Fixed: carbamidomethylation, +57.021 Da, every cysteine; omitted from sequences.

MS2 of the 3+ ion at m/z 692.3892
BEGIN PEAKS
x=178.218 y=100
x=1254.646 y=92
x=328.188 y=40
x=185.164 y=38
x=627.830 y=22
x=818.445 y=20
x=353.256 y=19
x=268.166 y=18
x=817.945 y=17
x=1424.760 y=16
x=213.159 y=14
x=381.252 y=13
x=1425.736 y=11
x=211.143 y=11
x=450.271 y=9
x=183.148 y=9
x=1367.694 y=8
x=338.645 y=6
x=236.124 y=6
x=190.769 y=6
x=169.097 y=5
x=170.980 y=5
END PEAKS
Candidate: LVDLPLGLPFYK[GG]WMLR (prob. 0.90)
Modified residues: a diglycine remnant of ubiquitin on K12
Formula: C101H155N23O22S
Calculated mass: 2074.1438 Da
Precursor error: +1.0 ppm
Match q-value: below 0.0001
Annotated peaks: y8 = 1254.646, y8^2+ = 627.830, y10 = 1424.760, y12^2+ = 817.945, b2 = 213.159, b3 = 328.188, a2 = 185.164, internal LP-CO = 183.148, internal LP = 211.143, internal PLG = 268.166, internal LPLG = 381.252, y12^2+ isotope = 818.445

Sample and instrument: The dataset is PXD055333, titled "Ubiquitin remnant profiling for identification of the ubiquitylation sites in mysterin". Source species: Homo sapiens. Experimental condition: strain: HEK293T; material: cells; genotype: mysterin RING finger mutant (H4014N) overexpression; extract: K-ε-GG ubiquitin remnant peptide enrichment. Digested with trypsin. Instrument used: Orbitrap Fusion Lumos. Fragmentation used: HCD.